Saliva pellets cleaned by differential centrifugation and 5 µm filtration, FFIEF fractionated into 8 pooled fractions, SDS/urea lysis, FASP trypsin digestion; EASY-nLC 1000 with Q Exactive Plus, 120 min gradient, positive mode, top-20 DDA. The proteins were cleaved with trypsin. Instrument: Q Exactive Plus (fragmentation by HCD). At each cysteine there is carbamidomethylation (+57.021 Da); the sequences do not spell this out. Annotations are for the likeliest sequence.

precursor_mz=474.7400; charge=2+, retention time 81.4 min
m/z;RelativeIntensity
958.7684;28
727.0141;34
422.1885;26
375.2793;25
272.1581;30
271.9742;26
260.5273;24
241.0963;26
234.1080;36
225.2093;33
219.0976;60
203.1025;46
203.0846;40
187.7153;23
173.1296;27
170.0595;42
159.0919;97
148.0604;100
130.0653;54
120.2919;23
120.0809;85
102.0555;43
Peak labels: 102.0555 -> immonium E, 148.0604 -> y1, 203.0846 -> b2, 219.0976 -> y2
Call: AMLSIDVAE - 0.90
Molecular formula: C40H69N9O15S
Monoisotopic mass: 947.4634 Da
Error: +2.2 ppm
Intensity explained: 26%
Cleavages seen: 3 of 8
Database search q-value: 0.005
Precursor neutral mass: 947.465 Da
Residues the ladder does not order: A1-M2, L3-V7